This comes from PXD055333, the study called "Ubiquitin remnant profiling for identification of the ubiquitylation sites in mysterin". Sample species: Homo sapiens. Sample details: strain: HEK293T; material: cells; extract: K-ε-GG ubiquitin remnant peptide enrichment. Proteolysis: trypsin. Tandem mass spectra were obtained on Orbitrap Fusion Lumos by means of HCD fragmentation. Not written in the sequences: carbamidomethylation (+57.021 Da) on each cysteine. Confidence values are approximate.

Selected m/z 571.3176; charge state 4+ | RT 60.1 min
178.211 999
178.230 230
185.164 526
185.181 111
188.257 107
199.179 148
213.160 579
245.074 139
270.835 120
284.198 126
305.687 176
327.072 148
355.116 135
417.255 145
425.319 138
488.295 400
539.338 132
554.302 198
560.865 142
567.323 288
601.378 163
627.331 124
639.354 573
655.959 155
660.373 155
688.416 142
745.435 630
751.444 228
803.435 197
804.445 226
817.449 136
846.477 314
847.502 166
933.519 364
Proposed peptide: IVAPGK[GG]GILAADESTGSIAK[GG]R - speculative
Neutral mass: 2281.241 Da
What each peak is:
185.164: a2
213.160: b2
284.198: b3
417.255: y2
488.295: y3
567.323: internal PGK[GG]GI
601.378: y4
688.416: y5
745.435: y6
846.477: y7
933.519: y8